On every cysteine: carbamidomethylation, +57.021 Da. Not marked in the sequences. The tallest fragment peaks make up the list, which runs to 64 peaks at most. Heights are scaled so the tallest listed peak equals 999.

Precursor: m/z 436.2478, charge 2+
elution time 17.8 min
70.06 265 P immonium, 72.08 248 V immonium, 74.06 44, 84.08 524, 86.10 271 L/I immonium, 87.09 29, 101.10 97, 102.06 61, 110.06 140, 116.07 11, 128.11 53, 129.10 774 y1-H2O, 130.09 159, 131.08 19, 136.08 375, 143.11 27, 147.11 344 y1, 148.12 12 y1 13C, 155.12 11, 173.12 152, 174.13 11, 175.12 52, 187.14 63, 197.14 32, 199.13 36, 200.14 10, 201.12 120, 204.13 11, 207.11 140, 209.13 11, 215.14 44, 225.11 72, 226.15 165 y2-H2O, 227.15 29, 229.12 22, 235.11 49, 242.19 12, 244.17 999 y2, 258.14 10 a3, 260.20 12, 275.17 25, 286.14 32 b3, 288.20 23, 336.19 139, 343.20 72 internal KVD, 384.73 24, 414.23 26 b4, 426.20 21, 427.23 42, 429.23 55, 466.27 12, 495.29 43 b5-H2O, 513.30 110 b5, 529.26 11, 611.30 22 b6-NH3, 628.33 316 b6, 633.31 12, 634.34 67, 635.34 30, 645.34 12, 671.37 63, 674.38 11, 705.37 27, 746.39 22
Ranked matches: {"DGLKVDPK": "95%"}
Modified residues: none; Elemental formula: C38H66N10O13; Precursor mass error: -0.0 ppm; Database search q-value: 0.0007; Neutral mass: 870.481 Da

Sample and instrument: The biological material was derived from Musa AAB Group. Experimental condition: material: fruit pulp; extract: phenol extraction, ammonium acetate precipitation, tryptic digest. Proteolysis: trypsin. The mass spectrometer used for acquisition was Q Exactive.